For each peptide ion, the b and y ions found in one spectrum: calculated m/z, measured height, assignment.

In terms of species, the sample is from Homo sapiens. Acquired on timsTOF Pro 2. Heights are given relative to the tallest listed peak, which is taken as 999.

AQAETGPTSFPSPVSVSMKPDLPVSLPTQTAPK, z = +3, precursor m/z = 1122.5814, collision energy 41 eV
[400.18,539] <b4>
[501.23,578] <b5>
[558.25,999] <b6>
[742.41,448] <y7>
[756.35,714] <b8>
[843.38,765] <b9>
[942.53,869] <y9>
[990.45,551] <b10>
[1138.65,979] <y11>
[1140.12,733] <y22 2+>
[1404.75,474] <y27 2+>
[1433.26,350] <y28 2+>

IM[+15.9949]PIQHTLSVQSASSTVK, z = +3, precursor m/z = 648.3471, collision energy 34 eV
[261.13,333] <b2>
[358.18,341] <b3>
[419.22,510] <b7 2+>
[434.26,311] <y4>
[497.26,472] <y10 2+>
[592.33,243] <y6>
[599.32,292] <b5>
[672.86,420] <y13 2+>
[679.36,475] <y7>
[736.89,349] <y14 2+>
[755.39,164] <b14 2+>
[793.43,147] <y15 2+>
[807.42,295] <y8>
[837.43,224] <b7>
[841.96,999] <y16 2+>
[906.49,399] <y9>
[915.47,584] <y17 2+>
[993.52,437] <y10>
[1106.61,243] <y11>
[1207.65,227] <y12>

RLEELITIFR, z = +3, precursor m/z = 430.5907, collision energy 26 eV
[399.24,564] <b3>
[435.27,571] <y3>
[528.28,473] <b4>
[536.32,363] <y4>
[641.36,999] <b5>
[649.40,363] <y5>
[754.45,401] <b6>

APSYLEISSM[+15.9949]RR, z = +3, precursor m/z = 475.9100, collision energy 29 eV
[331.22,338] <y2>
[383.21,450] <y6 2+>
[419.19,335] <b4>
[447.73,453] <y7 2+>
[504.27,537] <y8 2+>
[585.80,552] <y9 2+>
[629.32,999] <y10 2+>
[652.32,175] <y5>
[677.84,613] <y11 2+>
[765.40,417] <y6>

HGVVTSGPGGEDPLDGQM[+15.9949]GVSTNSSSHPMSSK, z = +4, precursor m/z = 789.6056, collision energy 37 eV
[321.18,413] <y3>
[393.22,481] <b4>
[396.70,271] <b9 2+>
[425.21,52] <b10 2+>
[489.74,359] <b11 2+>
[494.27,999] <b5>
[531.24,716] <y10 2+>
[549.27,569] <y5>
[581.30,220] <b6>
[581.76,239] <y11 2+>
[625.28,271] <y12 2+>
[638.33,460] <b7>
[686.33,243] <y6>
[703.32,388] <y14 2+>
[735.38,191] <b8>
[773.36,260] <y7>
[776.84,348] <y15 2+>
[792.40,325] <b9>
[849.42,243] <b10>
[860.39,342] <y8>
[869.38,227] <y17 2+>
[875.89,350] <b18 2+>
[926.89,225] <y18 2+>
[947.43,145] <y9>
[953.93,353] <b20 2+>
[978.46,344] <b11>
[983.44,275] <y19 2+>
[1031.96,296] <y20 2+>
[1061.47,269] <y10>
[1089.48,239] <y21 2+>
[1093.49,254] <b12>
[1162.52,233] <y11>
[1211.02,304] <y24 2+>
[1303.63,248] <b14>

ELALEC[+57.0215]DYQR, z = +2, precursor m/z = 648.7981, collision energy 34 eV
[314.17,999] <b3>
[466.24,509] <y3>
[581.27,589] <y4>
[741.30,410] <y5>
[831.36,360] <b7>
[870.34,390] <y6>
[983.43,210] <y7>
[1054.46,395] <y8>

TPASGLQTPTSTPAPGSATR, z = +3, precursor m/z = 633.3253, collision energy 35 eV
[294.66,399] <y6 2+>
[378.70,332] <y8 2+>
[434.24,184] <y4>
[491.26,301] <y5>
[527.28,321] <b6>
[571.79,452] <y12 2+>
[588.31,309] <y6>
[655.34,184] <b7>
[659.35,252] <y7>
[756.39,385] <b8>
[756.40,999] <y8>
[857.45,215] <y9>
[944.48,197] <y10>
[954.49,176] <b10>
[1041.52,164] <b11>
[1045.53,164] <y11>
[1243.63,55] <y13>

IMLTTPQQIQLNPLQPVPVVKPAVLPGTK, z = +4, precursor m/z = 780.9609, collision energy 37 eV
[245.13,538] <b2>
[358.22,576] <b3>
[560.31,863] <b5>
[603.38,983] <y12 2+>
[685.42,999] <y7>
[701.45,923] <y14 2+>
[765.47,912] <y15 2+>
[785.42,337] <b7>
[870.54,950] <y17 2+>
[913.48,342] <b8>
[927.56,755] <y18 2+>
[1009.64,261] <y10>
[1026.57,646] <b9>
[1154.62,402] <b10>
[1218.71,467] <b22 2+>
[1267.71,423] <b11>

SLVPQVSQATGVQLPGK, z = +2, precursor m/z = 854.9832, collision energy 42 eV
[301.19,446] <y3>
[525.30,492] <b5>
[542.33,437] <y5>
[624.37,901] <b6>
[799.47,581] <y8>
[839.46,474] <b8>
[870.50,683] <y9>
[910.50,572] <b9>
[998.56,353] <y10>
[1068.57,330] <b11>
[1085.59,567] <y11>
[1167.64,307] <b12>
[1184.66,344] <y12>
[1408.78,302] <b14>
[1409.77,999] <y14>

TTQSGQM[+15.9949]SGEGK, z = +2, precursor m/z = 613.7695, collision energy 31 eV
[418.19,706] <b4>
[477.23,760] <y5>
[624.27,999] <y6>
[809.35,785] <y8>
[896.38,298] <y9>

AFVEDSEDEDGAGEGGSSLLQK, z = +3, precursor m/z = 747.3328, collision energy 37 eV
[388.26,492] <y3>
[447.22,473] <b4>
[488.26,999] <y10 2+>
[501.34,227] <y4>
[588.37,198] <y5>
[675.40,265] <y6>
[732.43,265] <y7>
[778.33,265] <b7>
[789.45,865] <y8>
[893.35,414] <b8>
[897.39,399] <y18 2+>
[918.49,660] <y9>
[975.51,500] <y10>
[1103.57,611] <y12>
[1137.42,276] <b10>
[1194.44,324] <b11>
[1265.48,388] <b12>

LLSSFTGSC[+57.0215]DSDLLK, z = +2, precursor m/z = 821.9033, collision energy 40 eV
[227.18,999] <b2>
[548.31,938] <b5>
[575.34,387] <y5>
[649.36,802] <b6>
[706.38,802] <b7>
[850.40,340] <y7>
[937.43,449] <y8>
[994.45,761] <y9>
[1095.50,809] <y10>
[1242.57,911] <y11>
[1329.60,795] <y12>
[1416.63,544] <y13>
[1529.72,714] <y14>

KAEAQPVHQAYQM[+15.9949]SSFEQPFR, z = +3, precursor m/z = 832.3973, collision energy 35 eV
[419.24,999] <y3>
[528.28,664] <b5>
[547.30,311] <y4>
[749.86,726] <b13 2+>
[861.46,449] <b8>
[910.43,588] <b16 2+>
[910.44,593] <y7>
[997.47,373] <y8>
[1144.51,430] <y9>
[1435.63,201] <y11>